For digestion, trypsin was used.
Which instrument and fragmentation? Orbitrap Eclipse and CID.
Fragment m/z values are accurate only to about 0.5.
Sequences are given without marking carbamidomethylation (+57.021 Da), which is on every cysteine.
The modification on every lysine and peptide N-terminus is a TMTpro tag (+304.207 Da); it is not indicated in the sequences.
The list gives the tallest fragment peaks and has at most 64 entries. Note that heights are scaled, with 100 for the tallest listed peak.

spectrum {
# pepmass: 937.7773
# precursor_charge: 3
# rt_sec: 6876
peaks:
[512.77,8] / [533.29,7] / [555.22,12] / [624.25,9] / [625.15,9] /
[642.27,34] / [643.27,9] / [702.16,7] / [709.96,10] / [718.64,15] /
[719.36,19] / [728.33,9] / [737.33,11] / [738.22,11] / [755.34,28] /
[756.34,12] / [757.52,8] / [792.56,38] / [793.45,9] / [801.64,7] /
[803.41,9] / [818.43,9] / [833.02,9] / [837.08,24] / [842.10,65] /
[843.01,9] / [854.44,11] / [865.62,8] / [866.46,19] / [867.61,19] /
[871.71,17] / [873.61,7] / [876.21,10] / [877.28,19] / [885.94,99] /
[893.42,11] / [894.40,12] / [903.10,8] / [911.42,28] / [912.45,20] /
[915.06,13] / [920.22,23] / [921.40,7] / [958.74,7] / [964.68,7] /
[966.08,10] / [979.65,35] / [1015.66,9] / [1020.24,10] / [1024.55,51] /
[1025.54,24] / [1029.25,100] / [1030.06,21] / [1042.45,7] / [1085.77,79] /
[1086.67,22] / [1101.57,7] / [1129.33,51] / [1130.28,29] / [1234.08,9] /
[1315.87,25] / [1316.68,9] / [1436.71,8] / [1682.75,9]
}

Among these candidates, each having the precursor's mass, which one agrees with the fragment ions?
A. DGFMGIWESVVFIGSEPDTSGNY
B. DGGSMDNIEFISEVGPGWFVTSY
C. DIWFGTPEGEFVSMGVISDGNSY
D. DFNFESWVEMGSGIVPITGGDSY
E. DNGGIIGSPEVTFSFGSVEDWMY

Choice C, DIWFGTPEGEFVSMGVISDGNSY. Counting the matched b and y ions gives 2 for A, 1 for B, 13 for C, 0 for D and 1 for E.

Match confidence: secure, 99%
Peak labels: 533.29 -> b2; 555.22 -> y5; 624.25 -> y6-H2O; 642.27 -> y6; 643.27 -> y6 iso1; 719.36 -> b3; 737.33 -> y7-H2O; 738.22 -> y7-NH3; 755.34 -> y7; 756.34 -> y7 iso1; 792.56 -> b11²⁺; 833.02 -> b12-H2O²⁺; 842.10 -> b12²⁺; 854.44 -> y8; 866.46 -> b4; 885.94 -> b13²⁺; 893.42 -> y9-H2O; 894.40 -> y9-NH3; 911.42 -> y9; 912.45 -> y9 iso1; 979.65 -> b15²⁺; 1020.24 -> b16-H2O²⁺; 1024.55 -> b6; 1025.54 -> b6 iso1; 1029.25 -> b16²⁺; 1042.45 -> y10; 1085.77 -> b17²⁺; 1129.33 -> b18²⁺; 1315.87 -> b22²⁺; 1436.71 -> b10; 1682.75 -> b12